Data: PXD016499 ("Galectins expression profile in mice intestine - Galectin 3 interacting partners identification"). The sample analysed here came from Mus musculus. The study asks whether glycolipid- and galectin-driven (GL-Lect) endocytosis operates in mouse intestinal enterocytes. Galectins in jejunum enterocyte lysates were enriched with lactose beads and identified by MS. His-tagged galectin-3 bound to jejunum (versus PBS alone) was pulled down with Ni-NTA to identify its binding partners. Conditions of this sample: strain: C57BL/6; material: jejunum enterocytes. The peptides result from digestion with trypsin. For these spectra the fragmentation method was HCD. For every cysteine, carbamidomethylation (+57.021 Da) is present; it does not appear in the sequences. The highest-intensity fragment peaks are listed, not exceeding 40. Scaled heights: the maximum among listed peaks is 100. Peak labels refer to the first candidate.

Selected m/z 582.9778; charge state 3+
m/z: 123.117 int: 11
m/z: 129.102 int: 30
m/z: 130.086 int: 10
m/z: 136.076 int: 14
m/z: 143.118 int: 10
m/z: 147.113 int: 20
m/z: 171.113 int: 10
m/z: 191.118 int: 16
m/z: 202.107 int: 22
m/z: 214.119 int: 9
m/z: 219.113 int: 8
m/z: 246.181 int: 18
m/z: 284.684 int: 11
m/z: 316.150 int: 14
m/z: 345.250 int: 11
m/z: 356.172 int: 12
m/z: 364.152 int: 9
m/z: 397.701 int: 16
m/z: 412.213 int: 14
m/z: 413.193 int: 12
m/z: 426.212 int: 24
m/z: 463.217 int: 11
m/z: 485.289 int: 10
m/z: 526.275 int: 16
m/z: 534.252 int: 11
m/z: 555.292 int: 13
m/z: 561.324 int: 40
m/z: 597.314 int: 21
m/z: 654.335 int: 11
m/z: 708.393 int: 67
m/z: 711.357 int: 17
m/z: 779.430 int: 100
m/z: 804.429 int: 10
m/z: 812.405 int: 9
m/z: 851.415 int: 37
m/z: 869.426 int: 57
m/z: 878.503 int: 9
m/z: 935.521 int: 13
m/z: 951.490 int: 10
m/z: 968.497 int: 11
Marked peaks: 129.10: y1-18, 130.09: y1-17, 143.12: internal GL-28, 147.11: y1, 171.11: internal GL, 191.12: a2, 219.11: b2, 246.18: y2, 316.15: internal SEV, 345.25: y3, 356.17: b3, 364.15: internal FSE, 397.70: b9-18^2, 413.19: b4, 426.21: b10-18^2, 463.22: internal FSEV, 526.28: b5, 561.32: y5, 597.31: b6, 654.34: b7, 708.39: y6, 711.36: b8, 779.43: y7, 812.41: b9, 851.42: b10-18, 869.43: b10, 878.50: y8, 935.52: y9, 968.50: b11
Sequence: AFHGLAGGTGVAFSEVVK 0.99
Molecular formula: C80H123N21O23
Precursor error: +0.9 ppm
Explained intensity: 83%
Bond coverage: 15 of 17
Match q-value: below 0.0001
Protein match: Xylulose kinase (Xylb, Q3TNA1)
Protein positions: 492-509
Species: Mus musculus
Order not shown by the fragments: A1-F2, S14-E15